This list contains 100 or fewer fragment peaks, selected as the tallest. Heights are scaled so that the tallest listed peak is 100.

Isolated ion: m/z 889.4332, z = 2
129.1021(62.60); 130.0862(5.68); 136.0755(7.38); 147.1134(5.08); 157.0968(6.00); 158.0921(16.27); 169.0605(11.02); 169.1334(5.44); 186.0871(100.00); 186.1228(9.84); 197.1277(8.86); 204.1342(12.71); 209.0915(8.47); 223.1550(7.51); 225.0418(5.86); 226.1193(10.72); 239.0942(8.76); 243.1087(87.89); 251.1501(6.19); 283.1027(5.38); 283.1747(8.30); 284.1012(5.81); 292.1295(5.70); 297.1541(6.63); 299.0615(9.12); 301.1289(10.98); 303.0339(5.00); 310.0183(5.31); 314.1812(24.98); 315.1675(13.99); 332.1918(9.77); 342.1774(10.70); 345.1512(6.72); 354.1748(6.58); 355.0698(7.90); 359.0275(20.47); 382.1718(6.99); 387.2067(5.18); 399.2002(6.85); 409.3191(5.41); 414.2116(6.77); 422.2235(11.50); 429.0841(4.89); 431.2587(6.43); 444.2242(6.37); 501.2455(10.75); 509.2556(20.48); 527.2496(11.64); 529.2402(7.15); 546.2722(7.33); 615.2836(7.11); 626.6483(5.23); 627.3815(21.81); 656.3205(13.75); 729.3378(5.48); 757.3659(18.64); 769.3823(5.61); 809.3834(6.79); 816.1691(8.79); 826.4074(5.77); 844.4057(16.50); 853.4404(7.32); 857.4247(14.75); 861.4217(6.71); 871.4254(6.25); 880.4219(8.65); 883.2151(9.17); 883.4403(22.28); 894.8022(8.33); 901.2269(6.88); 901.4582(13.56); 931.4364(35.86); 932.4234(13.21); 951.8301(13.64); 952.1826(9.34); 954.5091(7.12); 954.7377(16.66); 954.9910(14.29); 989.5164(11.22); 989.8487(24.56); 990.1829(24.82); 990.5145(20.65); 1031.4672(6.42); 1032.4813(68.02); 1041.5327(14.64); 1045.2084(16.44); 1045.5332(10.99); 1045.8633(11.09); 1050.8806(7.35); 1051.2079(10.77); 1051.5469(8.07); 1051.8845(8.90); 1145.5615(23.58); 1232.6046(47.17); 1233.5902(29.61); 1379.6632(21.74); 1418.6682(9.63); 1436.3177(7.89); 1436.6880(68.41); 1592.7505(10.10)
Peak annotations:
y1 147.1134
y4 422.2235
y5 509.2556
y6 656.3205
y7 757.3659
y8 844.4057
y9 931.4364
y10 1032.4813
y11 1145.5615
y12 1232.6046
y13 1379.6632
y14 1436.6880
b2 186.0871
b3 243.1087
b4 342.1774
b5 399.2002
b6 546.2722
y1-H2O 129.1021
y1-NH3 130.0862
y8-H2O 826.4074
y14-H2O 1418.6682
b2-NH3 169.0605
b5-NH3 382.1718
b6-NH3 529.2402
b7-H2O 615.2836
a2 158.0921
a4 314.1812
p-H2O++ 880.4219
int(GV) 157.0968
int(GFS) 292.1295
Top candidate: NAGVGFSITSSTFSSSTK (near certain, 99%)
Modifications: none | Cleavages seen: 14 of 17 | Precursor neutral mass: 1776.852 Da | Order not shown by the fragments: N1-A2, S15-T17

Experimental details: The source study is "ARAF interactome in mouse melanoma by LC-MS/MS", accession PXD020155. Taxonomy: Mus musculus. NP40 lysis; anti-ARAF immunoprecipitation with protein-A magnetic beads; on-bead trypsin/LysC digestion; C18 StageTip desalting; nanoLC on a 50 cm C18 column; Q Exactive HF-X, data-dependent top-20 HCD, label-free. Experimental condition: strain: NRAS-mutated mouse melanoma cells; material: cultured melanoma cells; medium: HAM F-12 with 10% fetal bovine serum; extract: anti-ARAF immunoprecipitation, on-bead tryptic digest. Digestion of the proteins employed trypsin. Spectra were recorded on Q Exactive HF-X using HCD fragmentation.